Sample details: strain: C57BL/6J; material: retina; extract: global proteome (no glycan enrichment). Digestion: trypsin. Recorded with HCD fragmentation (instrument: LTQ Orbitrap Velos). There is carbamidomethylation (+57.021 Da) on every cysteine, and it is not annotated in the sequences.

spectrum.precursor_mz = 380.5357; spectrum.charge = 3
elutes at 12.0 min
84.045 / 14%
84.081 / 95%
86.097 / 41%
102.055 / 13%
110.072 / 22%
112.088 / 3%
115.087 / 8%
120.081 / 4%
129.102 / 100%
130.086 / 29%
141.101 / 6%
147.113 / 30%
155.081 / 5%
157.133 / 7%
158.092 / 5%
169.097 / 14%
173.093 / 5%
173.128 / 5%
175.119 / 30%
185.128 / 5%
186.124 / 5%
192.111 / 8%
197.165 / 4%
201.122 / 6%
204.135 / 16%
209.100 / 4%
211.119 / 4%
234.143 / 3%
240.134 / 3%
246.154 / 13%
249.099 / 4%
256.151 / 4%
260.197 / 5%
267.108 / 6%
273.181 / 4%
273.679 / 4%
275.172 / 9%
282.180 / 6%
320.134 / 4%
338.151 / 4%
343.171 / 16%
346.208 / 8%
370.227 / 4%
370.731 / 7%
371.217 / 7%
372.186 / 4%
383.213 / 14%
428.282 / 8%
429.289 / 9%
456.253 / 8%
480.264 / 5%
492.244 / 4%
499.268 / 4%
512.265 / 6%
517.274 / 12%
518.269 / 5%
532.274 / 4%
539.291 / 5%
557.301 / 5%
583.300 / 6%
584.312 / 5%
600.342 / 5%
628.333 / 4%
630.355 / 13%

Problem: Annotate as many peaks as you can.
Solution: 84.045 is imm(E-18); 86.097 is imm(L/I); 102.055 is imm(E); 110.072 is imm(H); 112.088 is imm(R-17); 158.092 is y_1-17; 175.119 is y_1; 192.111 is y_3^2+; 211.119 is b_2-17; 246.154 is y_2; 343.171 is b_3; 383.213 is y_3; 456.253 is b_4; 512.265 is y_4; 539.291 is b_5-18; 557.301 is b_5; 583.300 is y_5; 600.342 is a_6; 628.333 is b_6

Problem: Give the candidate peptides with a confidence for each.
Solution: ARDLTAEHAR (confidence 99%)

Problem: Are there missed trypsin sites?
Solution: Yes, 1; the enzyme did not cut after R2.

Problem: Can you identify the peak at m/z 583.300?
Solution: m/z 583.300 = y_5; the last 5 residues (AEHAR), charge 1+.

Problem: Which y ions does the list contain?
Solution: y1, y2, y3, y4 and y5.

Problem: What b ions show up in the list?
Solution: b3, b4, b5 and b6.